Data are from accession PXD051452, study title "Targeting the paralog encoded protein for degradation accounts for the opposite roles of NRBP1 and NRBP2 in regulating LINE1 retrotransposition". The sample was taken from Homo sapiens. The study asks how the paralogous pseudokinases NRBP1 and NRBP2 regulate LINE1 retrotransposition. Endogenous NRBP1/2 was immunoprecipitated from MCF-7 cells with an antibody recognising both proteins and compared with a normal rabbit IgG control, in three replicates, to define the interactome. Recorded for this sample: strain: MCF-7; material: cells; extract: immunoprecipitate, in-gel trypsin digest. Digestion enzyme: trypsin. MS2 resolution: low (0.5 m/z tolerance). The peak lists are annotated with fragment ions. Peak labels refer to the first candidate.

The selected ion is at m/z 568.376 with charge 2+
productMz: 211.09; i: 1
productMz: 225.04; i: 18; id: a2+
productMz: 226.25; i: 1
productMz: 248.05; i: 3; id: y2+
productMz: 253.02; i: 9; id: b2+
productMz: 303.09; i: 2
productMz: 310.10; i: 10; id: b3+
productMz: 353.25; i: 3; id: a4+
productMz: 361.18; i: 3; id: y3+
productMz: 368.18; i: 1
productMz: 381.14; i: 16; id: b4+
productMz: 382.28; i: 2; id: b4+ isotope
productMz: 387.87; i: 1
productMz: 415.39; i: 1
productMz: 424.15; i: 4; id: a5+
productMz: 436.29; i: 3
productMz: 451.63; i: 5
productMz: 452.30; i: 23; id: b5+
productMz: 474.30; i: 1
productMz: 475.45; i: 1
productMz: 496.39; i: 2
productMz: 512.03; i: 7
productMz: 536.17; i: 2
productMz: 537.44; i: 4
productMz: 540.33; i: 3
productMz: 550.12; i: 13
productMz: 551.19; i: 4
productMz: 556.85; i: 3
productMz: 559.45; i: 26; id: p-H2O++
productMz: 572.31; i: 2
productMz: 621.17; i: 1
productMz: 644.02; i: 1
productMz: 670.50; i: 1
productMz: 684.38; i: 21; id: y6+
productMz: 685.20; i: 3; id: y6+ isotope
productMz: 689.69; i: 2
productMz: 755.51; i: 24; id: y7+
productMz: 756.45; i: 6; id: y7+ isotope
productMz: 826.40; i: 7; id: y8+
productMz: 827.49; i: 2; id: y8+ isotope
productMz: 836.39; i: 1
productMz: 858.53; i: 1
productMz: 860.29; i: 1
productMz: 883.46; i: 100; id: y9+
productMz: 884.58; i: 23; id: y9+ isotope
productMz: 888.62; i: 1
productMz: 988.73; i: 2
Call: [+26.0157]-LLGAALPLLTK, probability 0.85
Matched intensity: 81%
Cleavages seen: 6 of 10
Protein match: Myb-binding protein 1A (MYBBP1A, Q9BQG0)
Residues: 308-318
Measured neutral mass: 1134.737 Da
Residues the ladder does not order: L1-L2, L6-L8, T10-K11